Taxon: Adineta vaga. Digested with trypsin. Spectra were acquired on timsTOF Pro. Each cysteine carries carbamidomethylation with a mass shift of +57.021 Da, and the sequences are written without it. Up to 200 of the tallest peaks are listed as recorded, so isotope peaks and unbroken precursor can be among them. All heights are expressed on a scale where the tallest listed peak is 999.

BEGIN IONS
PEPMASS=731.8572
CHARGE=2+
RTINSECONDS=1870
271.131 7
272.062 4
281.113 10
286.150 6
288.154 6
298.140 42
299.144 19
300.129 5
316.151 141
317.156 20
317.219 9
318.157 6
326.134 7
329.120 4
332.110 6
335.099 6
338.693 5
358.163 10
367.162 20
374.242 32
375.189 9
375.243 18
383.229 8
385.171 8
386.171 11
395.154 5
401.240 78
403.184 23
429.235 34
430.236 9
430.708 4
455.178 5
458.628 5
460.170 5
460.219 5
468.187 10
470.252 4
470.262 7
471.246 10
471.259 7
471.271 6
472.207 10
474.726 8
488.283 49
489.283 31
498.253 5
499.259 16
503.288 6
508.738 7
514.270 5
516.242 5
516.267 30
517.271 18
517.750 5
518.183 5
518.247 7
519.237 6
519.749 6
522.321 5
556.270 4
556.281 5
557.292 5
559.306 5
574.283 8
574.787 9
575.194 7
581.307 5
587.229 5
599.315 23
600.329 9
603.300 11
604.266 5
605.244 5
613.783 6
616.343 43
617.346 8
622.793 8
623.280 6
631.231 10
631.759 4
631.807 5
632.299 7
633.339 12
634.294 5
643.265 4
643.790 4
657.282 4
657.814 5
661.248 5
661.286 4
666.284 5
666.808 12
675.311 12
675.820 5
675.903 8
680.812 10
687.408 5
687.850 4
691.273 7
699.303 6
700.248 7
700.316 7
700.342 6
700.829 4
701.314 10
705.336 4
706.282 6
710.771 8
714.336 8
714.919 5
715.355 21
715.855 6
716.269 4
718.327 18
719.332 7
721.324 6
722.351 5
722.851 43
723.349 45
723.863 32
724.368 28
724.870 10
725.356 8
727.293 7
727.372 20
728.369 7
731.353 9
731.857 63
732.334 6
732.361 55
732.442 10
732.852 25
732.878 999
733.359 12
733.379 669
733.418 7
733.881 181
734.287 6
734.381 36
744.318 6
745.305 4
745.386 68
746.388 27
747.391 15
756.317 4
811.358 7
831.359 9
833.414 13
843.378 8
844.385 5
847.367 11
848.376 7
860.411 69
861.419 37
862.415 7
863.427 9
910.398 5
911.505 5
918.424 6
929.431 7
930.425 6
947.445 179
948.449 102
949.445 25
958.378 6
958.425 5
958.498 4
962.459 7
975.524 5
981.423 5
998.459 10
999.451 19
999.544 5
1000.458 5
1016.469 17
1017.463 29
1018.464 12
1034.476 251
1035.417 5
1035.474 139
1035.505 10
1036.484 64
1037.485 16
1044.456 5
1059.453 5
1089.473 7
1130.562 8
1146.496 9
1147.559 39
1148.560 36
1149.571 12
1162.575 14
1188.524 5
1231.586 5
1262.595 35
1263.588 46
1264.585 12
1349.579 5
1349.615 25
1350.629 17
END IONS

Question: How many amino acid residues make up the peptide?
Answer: A total of 13 residues.

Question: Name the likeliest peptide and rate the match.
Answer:
1. ESVSISDENIQNK [fairly high]
2. ESVSISDENQINK [very low]
The peaks leave doubt about the order of one residue pair.

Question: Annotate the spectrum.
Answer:
a3+	288.154
b3-H2O+	298.140
b3-H2O+ isotope	299.144
b3+	316.151
b3+ isotope	317.156
b3+ 2nd isotope	318.157
int. SDE	332.110
a4+	375.189
b4-H2O+	385.171
b4+	403.184
y7++	430.708
int. DENI	472.207
b5-H2O+	498.253
b5+	516.267
b5+ isotope	517.271
y10++	574.283
y10++ isotope	574.787
y5-NH3+	599.315
b6+	603.300
y5+	616.343
y5+ isotope	617.346
b7-H2O+	700.316
b7+	718.327
b7+ isotope	719.332
parent-H2O++	722.851
parent-NH3++	723.349
y6-H2O+	727.372
y6-H2O+ isotope	728.369
parent++	731.857
parent++ isotope	732.361
y6+	745.386
y6+ isotope	746.388
y6+ 2nd isotope	747.391
y7-NH3+	843.378
y7-NH3+ isotope	844.385
b8+	847.367
b8+ isotope	848.376
y7+	860.411
y7+ isotope	861.419
y7+ 2nd isotope	862.415
y8-H2O+	929.431
y8+	947.445
y8+ isotope	948.449
y8+ 2nd isotope	949.445
y10+	1147.559
y10+ isotope	1148.560
y10+ 2nd isotope	1149.571

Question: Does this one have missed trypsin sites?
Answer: No.

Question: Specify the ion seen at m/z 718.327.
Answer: m/z: 718.327 | Ion: b7+ | Description: the first 7 residues (ESVSISD), charge 1+